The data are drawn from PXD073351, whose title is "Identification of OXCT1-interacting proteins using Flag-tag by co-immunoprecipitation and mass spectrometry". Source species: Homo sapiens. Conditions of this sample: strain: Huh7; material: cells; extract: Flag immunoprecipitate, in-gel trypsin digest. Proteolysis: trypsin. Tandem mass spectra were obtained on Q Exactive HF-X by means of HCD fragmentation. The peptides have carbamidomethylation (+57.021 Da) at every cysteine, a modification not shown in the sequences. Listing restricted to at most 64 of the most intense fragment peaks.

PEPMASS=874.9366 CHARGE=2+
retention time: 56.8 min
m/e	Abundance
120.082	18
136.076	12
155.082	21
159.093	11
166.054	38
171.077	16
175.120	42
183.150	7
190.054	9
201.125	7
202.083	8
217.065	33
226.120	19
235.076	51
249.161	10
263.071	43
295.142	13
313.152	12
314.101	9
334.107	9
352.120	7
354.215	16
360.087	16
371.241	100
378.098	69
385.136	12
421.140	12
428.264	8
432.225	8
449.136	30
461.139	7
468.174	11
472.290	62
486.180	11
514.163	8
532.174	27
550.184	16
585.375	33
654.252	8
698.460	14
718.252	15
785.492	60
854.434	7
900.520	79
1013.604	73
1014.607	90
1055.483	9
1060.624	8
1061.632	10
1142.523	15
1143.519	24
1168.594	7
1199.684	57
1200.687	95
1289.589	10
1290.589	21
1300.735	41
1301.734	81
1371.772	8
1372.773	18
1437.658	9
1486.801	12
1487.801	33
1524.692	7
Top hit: N[Deamidated]M[Oxidation]DATWLDSLLTPVR (99%)
Mods: deamidation on N1 and oxidation on M2; Elemental formula: C76H121N19O26S; Theoretical neutral mass: 1747.8451 Da; Precursor error: +7.7 ppm; Order not shown by the fragments: N1-M2, P13-V14
Matched peaks: 159.093 = imm W | 175.120 = y1 | 201.125 = int SL | 235.076 = a2 | 263.071 = b2 | 314.101 = b3-CH4SO | 334.107 = int M[Oxidation]DA | 354.215 = y3-NH3 | 360.087 = b3-H2O | 371.241 = y3 | 378.098 = b3 | 385.136 = b4-CH4SO | 421.140 = a4 | 449.136 = b4 | 472.290 = y4 | 532.174 = b5-H2O | 550.184 = b5 | 585.375 = y5 | 698.460 = y6 | 718.252 = b6-H2O | 785.492 = y7 | 900.520 = y8 | 1013.604 = y9 | 1014.607 = y9+i | 1199.684 = y10 | 1300.735 = y11 | 1371.772 = y12 | 1486.801 = y13